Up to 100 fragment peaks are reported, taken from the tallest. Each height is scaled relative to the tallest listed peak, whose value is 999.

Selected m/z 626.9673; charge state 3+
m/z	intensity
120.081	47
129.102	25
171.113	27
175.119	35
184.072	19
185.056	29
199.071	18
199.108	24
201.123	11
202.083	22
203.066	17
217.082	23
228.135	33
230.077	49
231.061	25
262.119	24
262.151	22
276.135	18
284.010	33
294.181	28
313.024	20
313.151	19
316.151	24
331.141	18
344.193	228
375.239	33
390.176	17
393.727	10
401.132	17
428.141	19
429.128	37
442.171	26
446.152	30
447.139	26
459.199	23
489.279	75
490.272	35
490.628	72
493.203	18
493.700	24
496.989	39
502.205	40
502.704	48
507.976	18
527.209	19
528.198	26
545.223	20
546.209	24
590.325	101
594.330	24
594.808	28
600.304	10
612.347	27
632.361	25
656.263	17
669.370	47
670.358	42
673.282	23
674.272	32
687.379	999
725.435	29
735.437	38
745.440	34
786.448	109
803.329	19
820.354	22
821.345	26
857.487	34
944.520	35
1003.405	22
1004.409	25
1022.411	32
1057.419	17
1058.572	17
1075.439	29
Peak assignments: y1+ +R 175.119, y2+ +S 262.151, y3+ +L 375.239, y4+ +N 489.279, y5+ +T 590.325, y6+ +P 687.379, y6++ 344.193, y7+ +V 786.448, y7++ 393.727, y8+ +A 857.487, y9+ +S 944.520, b2+ +DN 230.077, b4+ +SE 446.152, b5+ +V 545.223, b6+ +Q 673.282, b7+ +F 820.354, b9+ +N[Deamidated]S 1022.411, y6-H2O+ 669.370, y6-NH3+ 670.358, y11-H2O++ 594.808, b4-H2O+ 428.141, b4-NH3+ 429.128, b5-H2O+ 527.209, b5-NH3+ 528.198, b7-NH3+ 803.329, b10-H2O+ 1075.439, a2+ 202.083, internal AV 171.113, internal N[Deamidated]S-H2O 185.056, internal SE-H2O 199.071, internal PT 199.108, internal LS 201.123, internal N[Deamidated]S 203.066, internal SE 217.082, internal VQ 228.135, internal QF 276.135, internal PTN 313.151, internal SEV 316.151, immonium F 120.081
Match: DNSEVQFN[Deamidated]SAVPTNLSR [tentative, 50%]; alternatively DNSEVQ[Deamidated]FNSAVPTNLSR [tentative, 45%]
Localization is not certain.
Protein's organism: Homo sapiens

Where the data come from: The biological material was derived from Homo sapiens. Peptides were produced with trypsin as the protease. Fragmentation: HCD.